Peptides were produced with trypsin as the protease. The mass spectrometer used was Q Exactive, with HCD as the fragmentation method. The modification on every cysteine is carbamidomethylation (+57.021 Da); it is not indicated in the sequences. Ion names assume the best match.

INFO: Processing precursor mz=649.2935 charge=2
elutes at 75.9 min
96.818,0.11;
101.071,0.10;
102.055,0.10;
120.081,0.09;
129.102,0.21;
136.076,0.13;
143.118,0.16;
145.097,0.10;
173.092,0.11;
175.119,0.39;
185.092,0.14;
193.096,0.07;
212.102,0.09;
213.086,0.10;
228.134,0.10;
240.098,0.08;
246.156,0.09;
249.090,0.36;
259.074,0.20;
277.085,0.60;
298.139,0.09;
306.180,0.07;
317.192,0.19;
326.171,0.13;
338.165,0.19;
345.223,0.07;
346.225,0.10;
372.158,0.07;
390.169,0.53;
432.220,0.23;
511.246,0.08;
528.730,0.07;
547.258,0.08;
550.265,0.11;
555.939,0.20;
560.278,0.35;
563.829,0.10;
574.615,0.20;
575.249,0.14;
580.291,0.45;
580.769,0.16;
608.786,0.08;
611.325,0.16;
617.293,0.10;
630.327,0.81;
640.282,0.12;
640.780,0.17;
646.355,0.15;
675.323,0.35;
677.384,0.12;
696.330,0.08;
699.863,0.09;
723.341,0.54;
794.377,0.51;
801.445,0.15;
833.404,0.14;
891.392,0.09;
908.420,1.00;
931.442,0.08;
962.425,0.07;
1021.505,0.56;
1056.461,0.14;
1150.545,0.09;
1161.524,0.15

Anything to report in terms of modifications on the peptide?
Yes. Modification entry: oxidation on M1.

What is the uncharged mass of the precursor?
1296.572 Da, the result of (m/z minus 1.00728) times 2.

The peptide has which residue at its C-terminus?
Arginine, written R.

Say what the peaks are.
mz,ion
101.071,imm. Q
102.055,imm. E
136.076,imm. Y
175.119,y1+
213.086,b2-CH4SO+
228.134,int(LN)
246.156,y2+
249.090,a2+
259.074,b2-H2O+
277.085,b2+
317.192,y3+
326.171,b3-CH4SO+
372.158,b3-H2O+
390.169,b3+
432.220,y4+
560.278,y5+
575.249,b5+
617.293,precursor-CH4SO++
640.780,precursor-NH3++
723.341,y6+
794.377,y7+
891.392,y8-NH3+
908.420,y8+
1021.505,y9+
1150.545,y10+

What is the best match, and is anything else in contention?
M(+15.99)ELNAYQDAAR
Posterior probability: 99%

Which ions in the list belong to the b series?
b2, b3 and b5.

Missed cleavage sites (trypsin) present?
Missed cleavages: none.

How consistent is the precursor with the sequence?
The calculated m/z is 649.2957, so the error is -3.4 ppm.